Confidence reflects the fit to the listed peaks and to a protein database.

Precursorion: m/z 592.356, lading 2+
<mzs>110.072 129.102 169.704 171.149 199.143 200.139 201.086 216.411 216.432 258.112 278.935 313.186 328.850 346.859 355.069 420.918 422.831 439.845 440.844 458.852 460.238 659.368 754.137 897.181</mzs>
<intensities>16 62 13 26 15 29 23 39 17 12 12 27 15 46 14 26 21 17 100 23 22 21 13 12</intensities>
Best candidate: VVNIVAKPSEK (fairly confident, 90%)
Modified residues: none
Formula: C53H94N14O16
Cleavages seen: 4 of 10
Protein's organism: Anncaliia algerae
Precursor neutral mass: 1182.697 Da
Fragment assignments: {"y1-H2O": 129.10, "a2": 171.15, "b2": 199.14, "b3": 313.19, "y4": 460.24, "y6": 659.37}

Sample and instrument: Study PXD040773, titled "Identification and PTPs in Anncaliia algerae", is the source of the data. The sample analysed here came from Anncaliia algerae. The sample: material: purified polar tubes from germinated spores; extract: total extract: 2.5% SDS with 100 mM DTT. Proteins were digested with trypsin. Instrument: Q Exactive HF (fragmentation by HCD).